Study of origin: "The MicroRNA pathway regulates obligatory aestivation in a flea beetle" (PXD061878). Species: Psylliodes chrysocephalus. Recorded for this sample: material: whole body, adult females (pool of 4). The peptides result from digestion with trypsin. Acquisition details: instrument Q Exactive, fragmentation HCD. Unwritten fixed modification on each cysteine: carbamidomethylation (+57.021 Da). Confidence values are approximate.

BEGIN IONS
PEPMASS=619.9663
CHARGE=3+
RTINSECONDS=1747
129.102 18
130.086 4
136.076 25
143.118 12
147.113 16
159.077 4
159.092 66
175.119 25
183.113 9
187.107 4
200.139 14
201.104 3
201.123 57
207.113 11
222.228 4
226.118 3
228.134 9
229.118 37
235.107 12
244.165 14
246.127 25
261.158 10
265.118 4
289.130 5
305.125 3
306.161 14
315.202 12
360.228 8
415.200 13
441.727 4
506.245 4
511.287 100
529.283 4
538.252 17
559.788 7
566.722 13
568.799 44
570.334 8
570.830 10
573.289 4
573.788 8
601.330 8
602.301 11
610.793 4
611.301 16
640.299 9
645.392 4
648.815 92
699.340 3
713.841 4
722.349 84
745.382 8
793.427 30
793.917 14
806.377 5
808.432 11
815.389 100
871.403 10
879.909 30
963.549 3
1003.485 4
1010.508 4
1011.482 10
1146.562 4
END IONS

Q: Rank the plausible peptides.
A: VEWFCN[Deamidated]GRPIQTGHR 99%

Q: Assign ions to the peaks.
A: 159.077 -> TG internal, 159.092 -> imm(W), 175.119 -> y1, 201.123 -> a2, 229.118 -> b2, 415.200 -> b3, 511.287 -> y9(2+), 568.799 -> y10(2+), 640.299 -> y11-NH3(2+), 648.815 -> y11(2+), 713.841 -> y12-NH3(2+), 722.349 -> y12(2+), 806.377 -> y13-H2O(2+), 815.389 -> y13(2+), 871.403 -> y14-NH3(2+), 879.909 -> y14(2+)

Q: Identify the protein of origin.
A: Titin (PSYICH_LOCUS13344, A0A9P0D1M7), residues 1972 to 1986.